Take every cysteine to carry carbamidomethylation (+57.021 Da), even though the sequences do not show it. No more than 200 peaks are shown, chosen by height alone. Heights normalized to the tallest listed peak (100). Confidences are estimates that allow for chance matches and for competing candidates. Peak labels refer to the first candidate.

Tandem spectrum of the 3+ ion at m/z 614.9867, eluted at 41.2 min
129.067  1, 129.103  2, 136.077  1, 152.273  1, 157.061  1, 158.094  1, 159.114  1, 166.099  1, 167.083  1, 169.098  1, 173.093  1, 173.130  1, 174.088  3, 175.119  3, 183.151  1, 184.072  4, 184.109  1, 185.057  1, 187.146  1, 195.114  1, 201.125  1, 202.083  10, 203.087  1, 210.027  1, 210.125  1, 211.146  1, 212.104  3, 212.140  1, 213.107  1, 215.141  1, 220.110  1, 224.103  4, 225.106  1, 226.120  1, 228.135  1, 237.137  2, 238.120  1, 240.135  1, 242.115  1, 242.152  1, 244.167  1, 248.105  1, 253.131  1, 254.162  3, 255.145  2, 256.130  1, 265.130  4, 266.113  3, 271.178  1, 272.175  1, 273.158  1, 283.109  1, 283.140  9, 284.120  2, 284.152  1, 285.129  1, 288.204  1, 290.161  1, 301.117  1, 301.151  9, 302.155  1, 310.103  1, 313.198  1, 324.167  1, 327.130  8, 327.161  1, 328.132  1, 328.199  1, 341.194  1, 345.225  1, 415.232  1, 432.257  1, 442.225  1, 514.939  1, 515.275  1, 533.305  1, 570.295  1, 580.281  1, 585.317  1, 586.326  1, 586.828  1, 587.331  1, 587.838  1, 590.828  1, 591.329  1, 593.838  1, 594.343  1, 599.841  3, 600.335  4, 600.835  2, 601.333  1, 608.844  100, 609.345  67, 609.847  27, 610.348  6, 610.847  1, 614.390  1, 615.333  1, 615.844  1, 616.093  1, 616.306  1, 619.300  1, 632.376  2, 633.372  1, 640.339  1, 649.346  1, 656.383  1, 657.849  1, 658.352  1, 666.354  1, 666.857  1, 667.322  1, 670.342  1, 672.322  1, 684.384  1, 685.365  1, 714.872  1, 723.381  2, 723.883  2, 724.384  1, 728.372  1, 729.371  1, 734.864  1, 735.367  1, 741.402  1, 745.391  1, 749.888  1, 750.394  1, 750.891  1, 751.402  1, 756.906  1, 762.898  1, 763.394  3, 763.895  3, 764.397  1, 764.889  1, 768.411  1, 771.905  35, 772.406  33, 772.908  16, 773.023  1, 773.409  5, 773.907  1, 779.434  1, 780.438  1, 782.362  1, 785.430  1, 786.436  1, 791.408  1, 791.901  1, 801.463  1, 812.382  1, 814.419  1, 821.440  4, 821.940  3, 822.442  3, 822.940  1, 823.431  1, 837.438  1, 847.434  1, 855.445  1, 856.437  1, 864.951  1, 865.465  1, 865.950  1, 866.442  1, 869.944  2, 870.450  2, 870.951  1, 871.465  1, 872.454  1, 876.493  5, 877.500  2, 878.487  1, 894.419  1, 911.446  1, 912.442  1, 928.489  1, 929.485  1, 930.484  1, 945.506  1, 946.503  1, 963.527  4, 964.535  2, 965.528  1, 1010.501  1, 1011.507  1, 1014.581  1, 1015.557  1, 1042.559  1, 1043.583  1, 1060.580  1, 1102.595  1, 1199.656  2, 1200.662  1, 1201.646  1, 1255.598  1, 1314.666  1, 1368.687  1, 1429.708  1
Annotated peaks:
175.12 y1 +R
288.20 y2 +L
345.23 y3 +G
432.26 y4 +S
533.31 y5 +T
632.38 y6 +V
876.49 y8 +PF
963.53 y9 +S
608.84 y11^2+ +PR
666.35 y12^2+ +D
723.38 y13^2+ +N
771.91 y14^2+ +P
514.94 y14^3+
821.44 y15^2+ +V
864.95 y16^2+ +S
202.08 b2 +NS
301.15 b3 +V
158.09 y1-NH3
271.18 y2-NH3
328.20 y3-NH3
415.23 y4-NH3
946.50 y9-NH3
1102.60 y10-NH3
1199.66 y11-NH3
599.84 y11-H2O^2+
600.34 y11-NH3^2+
657.85 y12-NH3^2+
714.87 y13-NH3^2+
762.90 y14-H2O^2+
763.39 y14-NH3^2+
856.44 y16-NH3^2+
184.07 b2-H2O
185.06 b2-NH3
283.14 b3-H2O
174.09 a2
273.16 a3
173.13 int. VT-CO
184.11 int. PN-CO
201.13 int. VT
212.10 int. PN
254.16 int. PR
327.13 int. PND
341.19 int. PRS
580.28 int. PNDPR
585.32 int. PRSPF
684.38 int. PRSPFV
203.09 b2 13C
213.11 int. PN 13C
302.16 b3 13C
328.13 int. PND 13C
586.33 int. PRSPF 13C
600.84 y11-NH3^2+ 13C
601.33 y11-NH3^2+ 13C2
609.35 y11^2+ 13C
609.85 y11^2+ 13C2
610.35 y11^2+ 13C3
658.35 y12-NH3^2+ 13C
666.86 y12^2+ 13C
723.88 y13^2+ 13C
724.38 y13^2+ 13C2
763.90 y14-NH3^2+ 13C
764.40 y14-NH3^2+ 13C2
772.41 y14^2+ 13C
772.91 y14^2+ 13C2
773.41 y14^2+ 13C3
821.94 y15^2+ 13C
822.44 y15^2+ 13C2
822.94 y15^2+ 13C3
877.50 y8 13C
964.54 y9 13C
1200.66 y11-NH3 13C
Match: NSVPNDPRSPFVTSGLR
Confidence: 0.99
Other candidates: nothing close
PTMs: none; Formula: C79H127N25O26; Calculated monoisotopic mass: 1841.9384 Da; Error: -0.1 ppm; Share of listed intensity explained: 84%; Observed mass: 1841.938 Da; Stretches of unproven order: P7-R8, P10-F11

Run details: Digested with trypsin. Measured on Q Exactive HF (HCD).